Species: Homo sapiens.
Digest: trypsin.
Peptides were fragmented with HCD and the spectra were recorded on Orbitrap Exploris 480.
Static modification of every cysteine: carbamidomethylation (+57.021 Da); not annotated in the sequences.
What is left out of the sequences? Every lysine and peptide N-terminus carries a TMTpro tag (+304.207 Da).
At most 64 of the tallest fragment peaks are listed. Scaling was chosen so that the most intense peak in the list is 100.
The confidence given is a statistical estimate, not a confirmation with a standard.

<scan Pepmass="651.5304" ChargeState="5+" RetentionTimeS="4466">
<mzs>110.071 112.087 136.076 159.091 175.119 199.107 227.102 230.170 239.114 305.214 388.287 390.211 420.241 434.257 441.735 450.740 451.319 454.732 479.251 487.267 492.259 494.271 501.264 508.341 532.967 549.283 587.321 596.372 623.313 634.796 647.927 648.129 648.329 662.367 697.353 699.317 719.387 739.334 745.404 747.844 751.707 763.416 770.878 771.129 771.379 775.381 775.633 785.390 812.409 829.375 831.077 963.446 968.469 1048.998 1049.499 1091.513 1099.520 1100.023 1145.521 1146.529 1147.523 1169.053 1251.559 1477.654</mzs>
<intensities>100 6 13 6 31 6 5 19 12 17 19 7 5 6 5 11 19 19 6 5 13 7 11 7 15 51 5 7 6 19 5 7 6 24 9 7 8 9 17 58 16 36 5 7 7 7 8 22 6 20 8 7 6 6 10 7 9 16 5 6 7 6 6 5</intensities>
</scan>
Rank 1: EDITHTYKYPEGSSEEREAFTR
Confidence in the match: 99%
Molecular formula: C130[13C]14H219N33[15N]4O48
Error: -0.9 ppm
Share of listed intensity explained: 74%
From protein: Protein-glutamine gamma-glutamyltransferase 2 (TGM2, P21980)
Residues: 437-458
Organism: Homo sapiens
Measured neutral mass: 3252.616 Da
Stretches of unproven order: G12-E15, A19-T21
Fragment ions:
Imm-H: 110.071
Imm-R-NH3: 112.087
Imm-Y: 136.076
y1: 175.119
internal-PE-CO: 199.107
internal-PE: 227.102
internal-TH: 239.114
whole tag: 305.214
y6(2+): 390.211
b1: 434.257
b5-H2O(2+): 441.735
b5(2+): 450.740
y7(2+): 454.732
b6-H2O(2+): 492.259
y4: 494.271
b6(2+): 501.264
b8(3+): 532.967
b2: 549.283
b9(3+): 587.321
internal-YK: 596.372
y5: 623.313
y11(2+): 634.796
prec-H2O(5+): 647.927
prec-NH3(5+): 648.129
prec-NH3(5+) isotope: 648.329
b3: 662.367
y15(3+): 697.353
y12(2+): 699.317
y13-NH3(2+): 739.334
b4-H2O: 745.404
y13(2+): 747.844
y16(3+): 751.707
b4: 763.416
y17(3+): 785.390
y14(2+): 829.375
y18(3+): 831.077
y11-NH3: 1251.559
y13-NH3: 1477.654